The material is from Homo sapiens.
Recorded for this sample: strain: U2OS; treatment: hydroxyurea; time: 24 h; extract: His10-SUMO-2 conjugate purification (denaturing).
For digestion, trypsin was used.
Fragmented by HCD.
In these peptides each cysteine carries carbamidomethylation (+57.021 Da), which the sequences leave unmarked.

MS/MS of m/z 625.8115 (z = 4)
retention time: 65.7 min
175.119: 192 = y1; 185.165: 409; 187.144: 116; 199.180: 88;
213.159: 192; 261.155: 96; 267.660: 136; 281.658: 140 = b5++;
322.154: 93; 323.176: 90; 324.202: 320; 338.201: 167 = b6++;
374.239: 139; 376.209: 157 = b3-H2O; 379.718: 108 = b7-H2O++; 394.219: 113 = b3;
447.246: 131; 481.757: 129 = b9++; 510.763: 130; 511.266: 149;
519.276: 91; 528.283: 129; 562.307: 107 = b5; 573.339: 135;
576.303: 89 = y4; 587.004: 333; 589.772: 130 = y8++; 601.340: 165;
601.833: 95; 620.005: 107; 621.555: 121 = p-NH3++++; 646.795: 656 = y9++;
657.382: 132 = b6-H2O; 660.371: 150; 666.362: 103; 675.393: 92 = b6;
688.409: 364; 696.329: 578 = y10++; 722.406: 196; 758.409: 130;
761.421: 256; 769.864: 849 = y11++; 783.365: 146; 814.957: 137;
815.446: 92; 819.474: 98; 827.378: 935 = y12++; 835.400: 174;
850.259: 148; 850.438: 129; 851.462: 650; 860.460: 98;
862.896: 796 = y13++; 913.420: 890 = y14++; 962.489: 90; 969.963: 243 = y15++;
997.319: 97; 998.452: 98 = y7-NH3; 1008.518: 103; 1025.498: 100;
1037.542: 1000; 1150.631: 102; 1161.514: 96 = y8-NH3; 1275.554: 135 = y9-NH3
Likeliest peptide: HKQPALTADFVNYYFERNMR
Estimated probability: 99%
Chemical formula: C113H166N32O31S
Monoisotopic mass: 2499.2117 Da
Precursor mass error: +2.1 ppm
Explained intensity: 48%
Bond coverage: 11 of 19
Organism: Homo sapiens